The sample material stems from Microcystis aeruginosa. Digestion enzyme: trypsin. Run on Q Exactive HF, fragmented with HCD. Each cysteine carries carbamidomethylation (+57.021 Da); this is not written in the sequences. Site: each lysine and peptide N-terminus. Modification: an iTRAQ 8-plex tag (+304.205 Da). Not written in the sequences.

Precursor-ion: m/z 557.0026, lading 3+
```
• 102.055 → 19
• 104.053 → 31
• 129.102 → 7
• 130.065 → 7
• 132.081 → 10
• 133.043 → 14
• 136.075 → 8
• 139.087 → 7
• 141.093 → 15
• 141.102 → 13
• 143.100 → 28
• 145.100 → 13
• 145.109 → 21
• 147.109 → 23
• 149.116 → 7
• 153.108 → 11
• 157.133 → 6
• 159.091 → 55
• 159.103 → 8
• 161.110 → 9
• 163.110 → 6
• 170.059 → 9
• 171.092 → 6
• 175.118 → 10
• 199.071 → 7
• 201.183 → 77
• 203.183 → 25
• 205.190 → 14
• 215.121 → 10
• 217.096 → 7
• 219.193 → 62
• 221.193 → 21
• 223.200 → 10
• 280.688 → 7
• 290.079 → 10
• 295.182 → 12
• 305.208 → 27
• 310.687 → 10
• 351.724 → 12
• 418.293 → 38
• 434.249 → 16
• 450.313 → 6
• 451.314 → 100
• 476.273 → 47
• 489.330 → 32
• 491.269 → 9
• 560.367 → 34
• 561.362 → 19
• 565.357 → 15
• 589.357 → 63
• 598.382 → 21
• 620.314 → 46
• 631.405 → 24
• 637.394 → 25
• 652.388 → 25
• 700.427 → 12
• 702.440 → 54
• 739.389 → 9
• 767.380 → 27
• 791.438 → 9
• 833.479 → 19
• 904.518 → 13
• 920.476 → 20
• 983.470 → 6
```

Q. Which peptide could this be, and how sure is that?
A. GNLLMALSNK
Confidence: 99%

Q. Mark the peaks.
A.
- y1, 451.314
- y2, 565.357
- y3, 652.388
- b2, 476.273
- b3, 589.357
- b4, 702.440
- b5, 833.479
- b6, 904.518
- a3, 561.362
- imm M, 104.053
- intact tag, 305.208

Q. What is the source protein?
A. Glutamine-dependent NAD(+) synthetase (nadE, B0JMM9), residues 392 to 401.

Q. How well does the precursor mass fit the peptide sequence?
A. Theoretical m/z = 557.0024, thus error = +0.4 ppm.

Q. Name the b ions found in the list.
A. b2, b3, b4, b5 and b6.

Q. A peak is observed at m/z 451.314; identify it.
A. The peak at m/z 451.314 is the ion y1, which here means the last residue (K), charge 1+.